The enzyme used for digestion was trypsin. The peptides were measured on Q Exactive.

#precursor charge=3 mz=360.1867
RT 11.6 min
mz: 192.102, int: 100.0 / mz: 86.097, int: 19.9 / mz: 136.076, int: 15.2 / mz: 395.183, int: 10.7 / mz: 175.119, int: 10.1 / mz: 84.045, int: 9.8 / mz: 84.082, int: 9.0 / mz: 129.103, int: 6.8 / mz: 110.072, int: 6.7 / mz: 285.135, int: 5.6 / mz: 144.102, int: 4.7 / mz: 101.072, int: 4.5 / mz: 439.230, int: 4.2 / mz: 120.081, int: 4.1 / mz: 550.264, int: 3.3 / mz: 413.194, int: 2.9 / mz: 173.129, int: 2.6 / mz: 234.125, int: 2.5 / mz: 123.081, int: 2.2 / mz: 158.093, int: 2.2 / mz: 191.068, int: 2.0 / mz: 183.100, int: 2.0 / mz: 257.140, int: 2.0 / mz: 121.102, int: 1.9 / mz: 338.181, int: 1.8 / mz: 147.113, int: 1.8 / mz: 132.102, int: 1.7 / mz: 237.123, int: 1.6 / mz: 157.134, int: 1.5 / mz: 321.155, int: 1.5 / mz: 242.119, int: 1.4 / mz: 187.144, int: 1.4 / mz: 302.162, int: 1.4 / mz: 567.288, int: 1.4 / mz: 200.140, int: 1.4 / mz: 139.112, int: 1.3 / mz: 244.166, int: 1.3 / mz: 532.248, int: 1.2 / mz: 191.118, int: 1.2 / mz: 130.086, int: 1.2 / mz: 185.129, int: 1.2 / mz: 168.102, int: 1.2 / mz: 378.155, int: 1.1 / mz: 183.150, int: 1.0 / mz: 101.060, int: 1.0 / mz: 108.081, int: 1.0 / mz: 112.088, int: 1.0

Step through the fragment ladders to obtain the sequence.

The neutral mass calculated from the precursor m/z 360.1867 and charge 3+ is 1077.538 Da.

y series, read from the C-terminus, starting from water plus a proton (19.018):
y1 175.119: +156.101 = R
y2 338.181: +163.062 = Y
y3 439.230: +101.049 = T
y4 567.288: +128.058 = Q
MH+ - last y ion: 511.26 = an unassigned stretch

b ladder, starting at 1.007 for a proton, read from the N-terminus:
b2 285.135: +284.128 = maybe F + H; order not shown
b3 413.194: +128.059 = Q

From b 413.194, y 567.288 and the neutral mass: 99.07 = V

That gives <284.128>QVQTYR; these steps do not settle the rest.

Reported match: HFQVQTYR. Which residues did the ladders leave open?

284.128 Da is HF, whose residues add up to 284.127.
The peptide's calculated mass is 1077.536 Da.

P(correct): 0.99
Peak annotations: 136.076 immonium Y, 395.183 b3-H2O, 175.119 y1, 84.045 immonium Q-NH3, 110.072 immonium H, 285.135 b2, 101.072 immonium Q, 439.230 y3, 120.081 immonium F, 550.264 y4-NH3, 413.194 b3, 158.093 y1-NH3, 257.140 a2, 338.181 y2, 321.155 y2-NH3, 567.288 y4, 112.088 immonium R-NH3